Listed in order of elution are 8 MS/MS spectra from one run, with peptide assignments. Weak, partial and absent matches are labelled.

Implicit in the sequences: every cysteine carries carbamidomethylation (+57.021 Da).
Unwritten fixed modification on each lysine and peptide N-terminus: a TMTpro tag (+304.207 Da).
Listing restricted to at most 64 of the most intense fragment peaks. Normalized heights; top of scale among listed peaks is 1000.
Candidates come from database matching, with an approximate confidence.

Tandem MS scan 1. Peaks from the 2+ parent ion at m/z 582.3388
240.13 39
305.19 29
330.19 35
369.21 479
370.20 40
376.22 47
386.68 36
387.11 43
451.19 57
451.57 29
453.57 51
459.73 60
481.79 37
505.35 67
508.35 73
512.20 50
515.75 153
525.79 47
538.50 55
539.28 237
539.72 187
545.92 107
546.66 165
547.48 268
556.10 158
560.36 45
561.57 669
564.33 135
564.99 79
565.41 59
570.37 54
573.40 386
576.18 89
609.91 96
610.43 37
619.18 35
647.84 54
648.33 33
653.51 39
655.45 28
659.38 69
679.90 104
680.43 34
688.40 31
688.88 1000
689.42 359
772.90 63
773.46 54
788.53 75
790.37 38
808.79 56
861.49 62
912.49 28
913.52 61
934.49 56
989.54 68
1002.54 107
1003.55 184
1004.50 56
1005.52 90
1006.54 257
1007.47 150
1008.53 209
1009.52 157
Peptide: AELTAAGAR
ID confidence: probable
Chemical formula: C43[13C]7H87N13[15N]2O16 | Precursor mass error: -0.0 ppm | Backbone bonds with an ion: 4 of 8
Peak annotations: y7 659.38; y8 788.53; b1 376.22; b2 505.35; b6 861.49; b8 989.54; precursor-H2O^2 573.40

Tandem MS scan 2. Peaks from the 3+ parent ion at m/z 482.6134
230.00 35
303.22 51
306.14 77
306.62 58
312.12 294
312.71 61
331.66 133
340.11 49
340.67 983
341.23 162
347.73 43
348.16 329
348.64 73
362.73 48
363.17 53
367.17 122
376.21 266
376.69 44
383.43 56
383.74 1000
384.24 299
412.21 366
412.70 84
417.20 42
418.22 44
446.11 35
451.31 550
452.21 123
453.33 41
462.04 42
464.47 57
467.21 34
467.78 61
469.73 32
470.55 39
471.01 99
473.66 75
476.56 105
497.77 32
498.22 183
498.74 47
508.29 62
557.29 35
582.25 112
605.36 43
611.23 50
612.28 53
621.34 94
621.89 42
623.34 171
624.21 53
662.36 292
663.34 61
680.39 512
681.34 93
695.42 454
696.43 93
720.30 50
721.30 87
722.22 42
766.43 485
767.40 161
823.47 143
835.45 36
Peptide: FNAGETAK
ID confidence: likely
Runners-up: FNAEGTAK (unlikely)
Peak annotations (best match): y1 451.31; y3 623.34; y3^2 312.12; y4^2 376.69; y7^2 497.77; b4^2 348.16; b5 823.47; b5^2 412.21; y3-H2O 605.36; precursor-H2O^3 476.56; y3 M+1 624.21

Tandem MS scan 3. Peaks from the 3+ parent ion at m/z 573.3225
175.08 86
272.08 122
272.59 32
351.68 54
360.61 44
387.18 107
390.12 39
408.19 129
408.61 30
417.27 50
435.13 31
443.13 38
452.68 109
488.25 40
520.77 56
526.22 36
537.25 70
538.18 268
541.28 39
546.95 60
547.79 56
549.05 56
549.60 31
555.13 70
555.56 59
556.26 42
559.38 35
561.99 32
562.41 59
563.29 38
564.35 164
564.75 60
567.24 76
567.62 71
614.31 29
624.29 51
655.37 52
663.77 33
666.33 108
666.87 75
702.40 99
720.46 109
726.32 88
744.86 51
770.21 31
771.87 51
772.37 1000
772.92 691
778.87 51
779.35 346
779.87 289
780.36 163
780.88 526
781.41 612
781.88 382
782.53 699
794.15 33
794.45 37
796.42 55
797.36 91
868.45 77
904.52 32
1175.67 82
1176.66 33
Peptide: SVAASLAAAERPDR
ID confidence: confident
Chemical formula: C66[13C]7H125N21[15N]2O24 | Precursor mass error: +0.8 ppm | Backbone bonds with an ion: 9 of 13 | From protein: FHA domain-containing protein (KY5_3135, A0A291Q9K2)
Peak annotations: y1 175.08; y3 387.18; y7^2 408.19; y12^2 614.31; y13^2 663.77; b3 562.41; b5 720.46; b7 904.52; b7^2 452.68; b8^2 488.25; b10 1175.67; b11^2 666.33; b13^2 772.37; y6-NH3 726.32; y7-NH3 797.36; b5-H2O 702.40; y2-H2O or y4^2 272.08; b10 M+1 1176.66

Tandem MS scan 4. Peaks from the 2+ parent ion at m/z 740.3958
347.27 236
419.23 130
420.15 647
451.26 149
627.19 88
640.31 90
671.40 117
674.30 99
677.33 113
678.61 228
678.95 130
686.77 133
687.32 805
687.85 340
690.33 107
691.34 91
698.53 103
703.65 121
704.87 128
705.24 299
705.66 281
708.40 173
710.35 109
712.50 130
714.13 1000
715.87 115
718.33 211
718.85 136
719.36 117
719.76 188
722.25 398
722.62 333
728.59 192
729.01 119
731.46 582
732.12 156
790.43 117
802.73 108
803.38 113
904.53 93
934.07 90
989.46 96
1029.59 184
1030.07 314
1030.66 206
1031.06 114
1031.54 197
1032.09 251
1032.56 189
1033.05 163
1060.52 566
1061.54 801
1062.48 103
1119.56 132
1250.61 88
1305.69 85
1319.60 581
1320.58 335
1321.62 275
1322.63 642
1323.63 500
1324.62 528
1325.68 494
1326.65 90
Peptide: DAAQLTSGAWR
ID confidence: confident
Chemical formula: C58[13C]7H103N17[15N]2O20 | Precursor mass error: -2.2 ppm | Backbone bonds with an ion: 7 of 10 | From protein: MurNAc-LAA domain-containing protein (KY5_2376, A0A291Q7I6)
Peak annotations: y6 677.33; y7 790.43; y9 989.46; y10 1060.52; b1 420.15; b4 690.33; b5 803.38; b6 904.53; b9 1119.56; b10 1305.69; b8-H2O 1030.66; precursor-H2O^2 731.46

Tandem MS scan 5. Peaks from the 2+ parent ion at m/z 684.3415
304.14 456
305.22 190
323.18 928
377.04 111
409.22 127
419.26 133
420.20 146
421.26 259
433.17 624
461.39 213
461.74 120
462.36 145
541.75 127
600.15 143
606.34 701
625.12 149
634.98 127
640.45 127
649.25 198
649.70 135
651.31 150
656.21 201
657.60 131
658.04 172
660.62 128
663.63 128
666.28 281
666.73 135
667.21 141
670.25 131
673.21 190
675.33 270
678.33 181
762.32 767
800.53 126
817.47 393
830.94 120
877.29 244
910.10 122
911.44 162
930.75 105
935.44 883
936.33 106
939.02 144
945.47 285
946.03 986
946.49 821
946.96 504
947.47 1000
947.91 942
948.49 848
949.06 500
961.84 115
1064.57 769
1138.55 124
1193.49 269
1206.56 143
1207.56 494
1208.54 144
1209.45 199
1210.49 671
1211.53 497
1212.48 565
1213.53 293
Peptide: WDTLDEER
ID confidence: confident
Chemical formula: C53[13C]7H91N13[15N]2O21 | Precursor mass error: -0.4 ppm | Backbone bonds with an ion: 5 of 7 | From protein: GTPase Der (der, A0A291Q5A9)
Peak annotations: y2 304.14; y3 433.17; y6 762.32; y7 877.29; b2 606.34; b5 935.44; b6 1064.57; b7 1193.49; precursor-H2O^2 675.33; b5 M+1 936.33

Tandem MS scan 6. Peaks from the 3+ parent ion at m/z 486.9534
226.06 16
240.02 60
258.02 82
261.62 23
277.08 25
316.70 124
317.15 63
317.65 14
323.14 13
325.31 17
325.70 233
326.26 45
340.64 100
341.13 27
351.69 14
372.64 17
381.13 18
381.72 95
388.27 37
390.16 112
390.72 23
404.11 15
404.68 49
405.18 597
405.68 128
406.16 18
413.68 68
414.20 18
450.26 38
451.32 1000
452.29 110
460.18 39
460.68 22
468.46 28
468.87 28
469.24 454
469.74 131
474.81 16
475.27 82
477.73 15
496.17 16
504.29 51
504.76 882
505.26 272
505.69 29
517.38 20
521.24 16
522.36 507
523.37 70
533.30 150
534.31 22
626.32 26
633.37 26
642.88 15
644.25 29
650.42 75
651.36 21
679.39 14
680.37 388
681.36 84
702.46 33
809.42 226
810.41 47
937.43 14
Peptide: DLFEQAK
ID confidence: confident
Chemical formula: C54[13C]14H109N11[15N]4O19 | Precursor mass error: +0.6 ppm | Backbone bonds with an ion: 5 of 6 | From protein: ATP-dependent zinc metalloprotease FtsH (ftsH, A0ABY3WJ13)
Peak annotations: y1 451.32; y2 522.36; y3 650.42; y3^2 325.70; y4^2 390.16; b2 533.30; b3 680.37; b4 809.42; b4^2 405.18; b5^2 469.24; b6^2 504.76; y3-NH3 633.37; y4-NH3^2 or y4-H2O^2 381.72; y1 M+1 452.29; y2 M+1 523.37; b2 M+1 534.31; y3 M+1 651.36; b3 M+1 681.36; b4 M+1 810.41

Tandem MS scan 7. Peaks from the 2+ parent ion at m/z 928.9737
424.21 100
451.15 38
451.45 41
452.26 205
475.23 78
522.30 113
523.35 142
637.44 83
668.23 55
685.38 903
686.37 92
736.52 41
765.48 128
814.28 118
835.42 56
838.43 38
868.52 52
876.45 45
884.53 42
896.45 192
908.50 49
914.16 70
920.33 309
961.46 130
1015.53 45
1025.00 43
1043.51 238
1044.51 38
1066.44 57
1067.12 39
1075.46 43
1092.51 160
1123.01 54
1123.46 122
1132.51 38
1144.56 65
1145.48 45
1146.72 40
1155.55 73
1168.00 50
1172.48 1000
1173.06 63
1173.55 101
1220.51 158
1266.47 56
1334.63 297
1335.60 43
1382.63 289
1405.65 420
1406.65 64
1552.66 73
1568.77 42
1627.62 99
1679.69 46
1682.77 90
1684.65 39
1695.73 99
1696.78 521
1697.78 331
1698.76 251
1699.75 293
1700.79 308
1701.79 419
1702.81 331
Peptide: FANQMFEPIWNR
ID confidence: confident
Chemical formula: C80[13C]7H126N20[15N]2O21S | Precursor mass error: -1.9 ppm | Backbone bonds with an ion: 10 of 11 | From protein: Glucose-6-phosphate 1-dehydrogenase (zwf, A0A291Q587)
Peak annotations: y3 475.23; y5 685.38; y6 814.28; y7 961.46; y8 1092.51; y9 1220.51; y10 1334.63; y11 1405.65; b1 452.26; b2 523.35; b3 637.44; b4 765.48; b5 896.45; b6 1043.51; b7 1172.48; b9 1382.63; b10 1568.77; b11 1682.77; y8-NH3 1075.46; b7-NH3 1155.55; a1 424.21; a5 868.52; a6 1015.53; a7 1144.56; precursor-H2O^2 920.33; y5 M+1 686.37; b6 M+1 1044.51; y10 M+1 1335.60; y11 M+1 1406.65

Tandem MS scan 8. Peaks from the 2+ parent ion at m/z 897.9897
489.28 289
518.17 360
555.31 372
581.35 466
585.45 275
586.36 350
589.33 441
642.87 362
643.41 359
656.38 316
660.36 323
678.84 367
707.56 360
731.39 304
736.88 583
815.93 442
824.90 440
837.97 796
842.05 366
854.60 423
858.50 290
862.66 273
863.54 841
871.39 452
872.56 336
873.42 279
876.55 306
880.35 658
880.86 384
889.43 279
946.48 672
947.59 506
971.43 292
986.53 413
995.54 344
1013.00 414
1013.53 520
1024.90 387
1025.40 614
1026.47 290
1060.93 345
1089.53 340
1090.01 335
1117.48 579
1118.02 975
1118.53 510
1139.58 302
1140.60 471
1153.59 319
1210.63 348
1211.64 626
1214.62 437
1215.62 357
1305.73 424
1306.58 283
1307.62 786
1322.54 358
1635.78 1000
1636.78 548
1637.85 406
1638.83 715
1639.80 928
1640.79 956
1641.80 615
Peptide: GEFQEMIAPLVTR
ID confidence: possible
Runners-up: ALPWVDLDSGVYR (unlikely)
Peak annotations (best match): y5 585.45; y6 656.38; b7 1139.58; b8 1210.63; b9 1307.62

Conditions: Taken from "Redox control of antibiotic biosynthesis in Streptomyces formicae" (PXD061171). Sample origin: Streptomyces formicae. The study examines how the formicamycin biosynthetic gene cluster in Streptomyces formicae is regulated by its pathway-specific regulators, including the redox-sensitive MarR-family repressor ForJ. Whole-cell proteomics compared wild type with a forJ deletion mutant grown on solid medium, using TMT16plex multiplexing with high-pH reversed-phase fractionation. Recorded for this sample: material: whole-cell biomass; medium: SFM agar; time: 5 days growth. The digestion used trypsin. Run on Orbitrap Eclipse, fragmented with CID. Fragment tolerance: 0.5 m/z.